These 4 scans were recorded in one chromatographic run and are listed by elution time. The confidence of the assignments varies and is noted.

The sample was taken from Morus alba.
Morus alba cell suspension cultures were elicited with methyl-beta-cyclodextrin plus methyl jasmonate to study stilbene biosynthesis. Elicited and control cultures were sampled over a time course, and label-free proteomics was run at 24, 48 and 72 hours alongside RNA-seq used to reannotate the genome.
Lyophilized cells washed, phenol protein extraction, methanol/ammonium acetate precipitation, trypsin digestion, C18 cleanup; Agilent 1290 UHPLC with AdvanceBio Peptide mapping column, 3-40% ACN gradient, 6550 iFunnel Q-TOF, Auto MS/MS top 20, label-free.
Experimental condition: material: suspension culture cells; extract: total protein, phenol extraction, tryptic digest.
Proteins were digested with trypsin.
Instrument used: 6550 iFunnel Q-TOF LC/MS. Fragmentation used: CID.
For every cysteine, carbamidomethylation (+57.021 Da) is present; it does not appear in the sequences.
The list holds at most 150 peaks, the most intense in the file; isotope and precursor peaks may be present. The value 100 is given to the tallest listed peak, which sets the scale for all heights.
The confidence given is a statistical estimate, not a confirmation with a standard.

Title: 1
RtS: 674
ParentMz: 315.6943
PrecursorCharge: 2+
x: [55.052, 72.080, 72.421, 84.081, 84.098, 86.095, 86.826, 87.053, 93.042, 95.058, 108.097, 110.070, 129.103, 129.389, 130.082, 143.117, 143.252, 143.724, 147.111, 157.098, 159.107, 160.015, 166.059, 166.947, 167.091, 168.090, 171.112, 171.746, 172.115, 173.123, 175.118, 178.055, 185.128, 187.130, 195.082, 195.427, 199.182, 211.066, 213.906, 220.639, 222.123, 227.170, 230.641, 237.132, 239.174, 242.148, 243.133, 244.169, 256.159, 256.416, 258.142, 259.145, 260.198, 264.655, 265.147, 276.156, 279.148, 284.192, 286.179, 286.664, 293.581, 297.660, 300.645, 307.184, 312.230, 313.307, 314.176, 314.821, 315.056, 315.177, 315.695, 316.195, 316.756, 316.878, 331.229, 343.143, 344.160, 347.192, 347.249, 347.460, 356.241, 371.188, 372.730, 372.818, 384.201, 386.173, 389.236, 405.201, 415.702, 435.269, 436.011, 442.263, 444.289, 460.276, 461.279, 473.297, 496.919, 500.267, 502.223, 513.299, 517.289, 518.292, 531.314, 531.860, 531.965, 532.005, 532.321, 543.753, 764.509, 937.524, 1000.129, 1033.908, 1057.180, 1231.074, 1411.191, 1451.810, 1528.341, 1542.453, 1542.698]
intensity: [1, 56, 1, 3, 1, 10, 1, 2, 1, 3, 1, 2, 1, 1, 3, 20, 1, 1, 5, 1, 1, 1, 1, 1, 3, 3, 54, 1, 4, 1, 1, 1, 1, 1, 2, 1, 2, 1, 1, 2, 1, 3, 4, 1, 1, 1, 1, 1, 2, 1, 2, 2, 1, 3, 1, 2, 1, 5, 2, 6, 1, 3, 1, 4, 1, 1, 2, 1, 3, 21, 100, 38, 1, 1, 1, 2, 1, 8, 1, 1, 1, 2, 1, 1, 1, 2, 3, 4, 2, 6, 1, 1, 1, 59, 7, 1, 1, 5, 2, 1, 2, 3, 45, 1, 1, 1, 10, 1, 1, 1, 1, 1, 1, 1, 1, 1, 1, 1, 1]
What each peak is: none made
Likeliest peptide: none found

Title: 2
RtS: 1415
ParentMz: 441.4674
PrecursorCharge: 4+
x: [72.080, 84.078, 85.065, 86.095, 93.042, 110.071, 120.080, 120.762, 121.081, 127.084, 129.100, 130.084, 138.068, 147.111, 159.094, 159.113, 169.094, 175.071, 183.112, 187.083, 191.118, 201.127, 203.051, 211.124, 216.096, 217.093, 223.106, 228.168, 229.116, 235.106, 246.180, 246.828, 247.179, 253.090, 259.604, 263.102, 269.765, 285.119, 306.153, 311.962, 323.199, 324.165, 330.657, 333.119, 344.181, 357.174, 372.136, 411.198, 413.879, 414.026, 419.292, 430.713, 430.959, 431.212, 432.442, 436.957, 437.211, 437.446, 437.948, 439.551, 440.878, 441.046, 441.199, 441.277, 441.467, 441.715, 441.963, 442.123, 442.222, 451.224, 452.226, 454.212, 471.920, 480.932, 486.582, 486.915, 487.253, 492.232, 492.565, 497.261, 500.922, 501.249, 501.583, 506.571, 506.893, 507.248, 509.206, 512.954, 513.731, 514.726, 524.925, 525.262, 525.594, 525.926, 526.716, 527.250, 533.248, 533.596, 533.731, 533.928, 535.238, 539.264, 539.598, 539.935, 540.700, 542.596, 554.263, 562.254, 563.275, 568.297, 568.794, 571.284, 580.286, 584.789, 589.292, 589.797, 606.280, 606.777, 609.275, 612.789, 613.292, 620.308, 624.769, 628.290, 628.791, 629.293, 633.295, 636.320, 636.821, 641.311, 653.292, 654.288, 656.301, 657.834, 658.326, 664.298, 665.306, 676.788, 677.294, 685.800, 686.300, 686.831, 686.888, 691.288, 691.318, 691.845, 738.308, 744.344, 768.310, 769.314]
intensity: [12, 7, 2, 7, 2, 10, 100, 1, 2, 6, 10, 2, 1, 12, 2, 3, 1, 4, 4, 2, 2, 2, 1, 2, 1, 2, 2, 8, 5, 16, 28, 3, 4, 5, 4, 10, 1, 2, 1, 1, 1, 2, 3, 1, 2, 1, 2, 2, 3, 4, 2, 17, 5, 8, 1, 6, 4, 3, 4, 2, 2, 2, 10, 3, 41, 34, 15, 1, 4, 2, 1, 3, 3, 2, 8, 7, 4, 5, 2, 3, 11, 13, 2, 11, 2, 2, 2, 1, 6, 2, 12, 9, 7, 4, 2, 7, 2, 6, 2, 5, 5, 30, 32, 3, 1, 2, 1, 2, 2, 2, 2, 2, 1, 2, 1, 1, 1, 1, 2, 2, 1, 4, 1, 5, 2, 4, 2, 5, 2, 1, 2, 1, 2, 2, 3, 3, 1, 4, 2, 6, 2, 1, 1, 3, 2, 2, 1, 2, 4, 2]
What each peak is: none made
Likeliest peptide: unidentified

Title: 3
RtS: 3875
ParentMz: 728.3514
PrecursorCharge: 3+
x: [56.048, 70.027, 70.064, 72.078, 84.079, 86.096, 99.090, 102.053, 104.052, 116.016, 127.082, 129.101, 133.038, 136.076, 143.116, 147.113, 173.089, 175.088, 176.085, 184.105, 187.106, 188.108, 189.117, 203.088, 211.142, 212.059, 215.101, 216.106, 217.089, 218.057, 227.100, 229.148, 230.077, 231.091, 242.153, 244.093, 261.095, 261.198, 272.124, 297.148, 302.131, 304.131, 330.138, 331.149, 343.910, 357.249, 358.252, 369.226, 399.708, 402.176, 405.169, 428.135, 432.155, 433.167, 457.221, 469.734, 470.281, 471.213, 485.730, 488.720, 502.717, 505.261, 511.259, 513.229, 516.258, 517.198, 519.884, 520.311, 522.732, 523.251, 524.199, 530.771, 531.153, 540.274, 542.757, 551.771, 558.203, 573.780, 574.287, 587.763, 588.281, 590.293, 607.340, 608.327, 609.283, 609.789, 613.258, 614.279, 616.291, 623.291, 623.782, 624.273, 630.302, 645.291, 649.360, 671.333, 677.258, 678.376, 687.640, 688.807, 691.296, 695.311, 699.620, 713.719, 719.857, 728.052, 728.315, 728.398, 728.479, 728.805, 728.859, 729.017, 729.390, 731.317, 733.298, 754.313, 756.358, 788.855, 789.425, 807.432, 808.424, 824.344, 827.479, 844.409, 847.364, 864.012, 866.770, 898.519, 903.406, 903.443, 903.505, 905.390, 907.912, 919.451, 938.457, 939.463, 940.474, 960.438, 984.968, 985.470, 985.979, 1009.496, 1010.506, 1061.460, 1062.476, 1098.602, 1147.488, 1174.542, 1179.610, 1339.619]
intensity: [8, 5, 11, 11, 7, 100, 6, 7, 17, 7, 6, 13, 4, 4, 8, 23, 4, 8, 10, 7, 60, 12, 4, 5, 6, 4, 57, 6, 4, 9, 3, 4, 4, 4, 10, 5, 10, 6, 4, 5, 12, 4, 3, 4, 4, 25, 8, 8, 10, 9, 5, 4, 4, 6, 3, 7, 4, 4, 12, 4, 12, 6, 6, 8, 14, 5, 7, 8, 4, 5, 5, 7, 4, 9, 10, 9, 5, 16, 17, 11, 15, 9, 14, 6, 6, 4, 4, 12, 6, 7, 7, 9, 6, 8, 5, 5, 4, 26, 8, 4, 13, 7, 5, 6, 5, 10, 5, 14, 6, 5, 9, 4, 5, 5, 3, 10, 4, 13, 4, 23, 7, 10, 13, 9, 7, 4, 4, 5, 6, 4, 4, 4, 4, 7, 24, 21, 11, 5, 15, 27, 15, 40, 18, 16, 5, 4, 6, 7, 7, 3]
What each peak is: none made
Likeliest peptide: no peptide assigned

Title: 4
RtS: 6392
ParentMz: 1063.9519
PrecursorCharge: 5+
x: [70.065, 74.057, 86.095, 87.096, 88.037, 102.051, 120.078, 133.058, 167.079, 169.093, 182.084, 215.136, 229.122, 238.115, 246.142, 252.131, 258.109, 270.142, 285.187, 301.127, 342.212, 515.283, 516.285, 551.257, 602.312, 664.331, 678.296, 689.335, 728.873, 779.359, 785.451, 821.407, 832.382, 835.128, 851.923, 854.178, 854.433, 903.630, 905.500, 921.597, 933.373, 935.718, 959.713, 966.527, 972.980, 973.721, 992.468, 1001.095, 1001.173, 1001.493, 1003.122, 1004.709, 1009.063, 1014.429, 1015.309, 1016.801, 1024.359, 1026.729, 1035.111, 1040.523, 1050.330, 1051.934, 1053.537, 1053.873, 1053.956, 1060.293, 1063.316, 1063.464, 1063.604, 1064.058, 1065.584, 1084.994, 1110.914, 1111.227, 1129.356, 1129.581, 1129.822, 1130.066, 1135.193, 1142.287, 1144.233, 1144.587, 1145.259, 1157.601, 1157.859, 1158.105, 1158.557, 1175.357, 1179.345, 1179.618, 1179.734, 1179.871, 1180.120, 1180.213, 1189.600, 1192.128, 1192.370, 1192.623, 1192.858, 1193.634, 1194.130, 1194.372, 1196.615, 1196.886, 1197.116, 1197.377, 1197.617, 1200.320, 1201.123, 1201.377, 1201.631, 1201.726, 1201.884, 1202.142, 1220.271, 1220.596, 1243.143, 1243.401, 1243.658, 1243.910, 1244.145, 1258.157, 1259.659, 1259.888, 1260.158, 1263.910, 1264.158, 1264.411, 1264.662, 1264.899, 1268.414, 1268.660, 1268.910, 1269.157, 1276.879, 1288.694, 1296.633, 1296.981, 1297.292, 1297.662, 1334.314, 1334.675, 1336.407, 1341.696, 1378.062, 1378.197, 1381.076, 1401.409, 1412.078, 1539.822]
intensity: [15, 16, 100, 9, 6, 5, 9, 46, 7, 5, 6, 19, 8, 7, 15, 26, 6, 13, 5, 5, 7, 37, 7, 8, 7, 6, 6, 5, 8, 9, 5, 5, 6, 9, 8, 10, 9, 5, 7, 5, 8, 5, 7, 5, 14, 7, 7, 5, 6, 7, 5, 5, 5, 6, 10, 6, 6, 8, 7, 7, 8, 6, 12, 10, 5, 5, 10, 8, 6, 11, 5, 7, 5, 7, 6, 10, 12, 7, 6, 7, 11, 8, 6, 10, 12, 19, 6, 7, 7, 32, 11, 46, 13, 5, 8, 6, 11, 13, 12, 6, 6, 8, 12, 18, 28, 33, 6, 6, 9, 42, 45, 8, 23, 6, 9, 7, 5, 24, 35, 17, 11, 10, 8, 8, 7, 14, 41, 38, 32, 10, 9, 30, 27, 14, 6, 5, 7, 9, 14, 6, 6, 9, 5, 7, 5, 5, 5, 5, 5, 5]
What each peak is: none made
Likeliest peptide: not identified